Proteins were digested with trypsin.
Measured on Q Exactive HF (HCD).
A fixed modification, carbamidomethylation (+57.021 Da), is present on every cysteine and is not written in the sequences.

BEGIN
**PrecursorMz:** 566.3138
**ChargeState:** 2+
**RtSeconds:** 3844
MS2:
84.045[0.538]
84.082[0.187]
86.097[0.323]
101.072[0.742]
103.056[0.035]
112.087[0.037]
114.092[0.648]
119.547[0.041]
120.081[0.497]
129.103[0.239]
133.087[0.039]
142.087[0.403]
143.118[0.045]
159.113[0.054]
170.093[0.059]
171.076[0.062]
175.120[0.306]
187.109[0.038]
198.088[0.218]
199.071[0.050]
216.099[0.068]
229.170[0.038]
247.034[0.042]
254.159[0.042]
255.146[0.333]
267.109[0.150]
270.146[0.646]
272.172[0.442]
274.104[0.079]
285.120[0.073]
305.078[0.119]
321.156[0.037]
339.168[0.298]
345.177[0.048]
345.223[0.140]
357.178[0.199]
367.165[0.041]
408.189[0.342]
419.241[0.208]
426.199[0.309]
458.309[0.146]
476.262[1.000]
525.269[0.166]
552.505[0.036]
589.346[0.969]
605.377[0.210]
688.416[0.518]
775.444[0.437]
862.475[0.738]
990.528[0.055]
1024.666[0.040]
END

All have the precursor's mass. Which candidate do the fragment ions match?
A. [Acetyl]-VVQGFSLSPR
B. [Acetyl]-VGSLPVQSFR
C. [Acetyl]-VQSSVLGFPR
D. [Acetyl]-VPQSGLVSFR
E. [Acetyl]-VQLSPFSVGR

C
Series b and y, matched ions: 4 for A, 3 for B, 11 for C, 3 for D and 5 for E.

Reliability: very high
Peaks accounted for: 175.120 is y1, 272.172 is y2, 419.241 is y3, 476.262 is y4, 589.346 is y5, 688.416 is y6, 775.444 is y7, 862.475 is y8, 142.087 is b1, 270.146 is b2, 357.178 is b3, 254.159 is y2-H2O, 255.146 is y2-NH3, 339.168 is b3-H2O, 426.199 is b4-H2O, 525.269 is b5-H2O, 114.092 is a1, 159.113 is int SV-CO, 187.109 is int SV, 198.088 is int QS-H2O, 216.099 is int QS, 84.045 is imm. Q-NH3, 86.097 is imm. L/I, 101.072 is imm. Q, 112.087 is imm. R-NH3, 120.081 is imm. F